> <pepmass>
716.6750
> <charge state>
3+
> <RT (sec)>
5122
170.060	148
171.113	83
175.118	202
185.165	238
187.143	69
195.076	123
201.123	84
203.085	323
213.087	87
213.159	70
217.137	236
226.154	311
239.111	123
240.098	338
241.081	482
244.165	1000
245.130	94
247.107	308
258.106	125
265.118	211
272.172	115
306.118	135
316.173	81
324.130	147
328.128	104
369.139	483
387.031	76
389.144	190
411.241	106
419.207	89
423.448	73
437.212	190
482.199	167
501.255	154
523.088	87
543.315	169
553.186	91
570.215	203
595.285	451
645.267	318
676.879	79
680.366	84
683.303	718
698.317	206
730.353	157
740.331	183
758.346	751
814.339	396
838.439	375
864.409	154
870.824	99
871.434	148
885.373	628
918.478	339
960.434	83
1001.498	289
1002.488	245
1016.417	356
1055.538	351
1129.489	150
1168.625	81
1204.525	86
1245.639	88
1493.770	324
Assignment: QEQSDLMAMIYGTHGEIPK
Estimated probability: 0.90
Alternative assignments: none in contention
Mods: none; Monoisotopic mass: 2147.0027 Da; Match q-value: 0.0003; Protein: Acceptor oxidoreductase, alpha subunit (BG04_1031, A0A0B6ARH1); Observed mass: 2147.003 Da
Annotation: 203.085 -> int MA, 217.137 -> int LM-28, 226.154 -> y2-18, 239.111 -> int TH, 240.098 -> b2-18, 241.081 -> b2-17, 244.165 -> y2, 245.130 -> int LM, 258.106 -> b2, 306.118 -> int HGE-18, 324.130 -> int HGE, 369.139 -> b3-17, 437.212 -> int HGEI, 501.255 -> y9^2, 543.315 -> y5, 570.215 -> b5-18, 680.366 -> y6, 683.303 -> b6-18, 814.339 -> b7-18, 838.439 -> y8, 885.373 -> b8-18, 1001.498 -> y9, 1016.417 -> b9-18, 1129.489 -> b10-18, 1245.639 -> y11

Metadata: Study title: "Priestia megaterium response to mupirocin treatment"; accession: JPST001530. The sample was obtained from Priestia megaterium NBRC 15308 = ATCC 14581. Sample conditions: strain: NBRC 15308 (ATCC 14581). The peptides come from proteins digested with trypsin. Spectra from Q Exactive.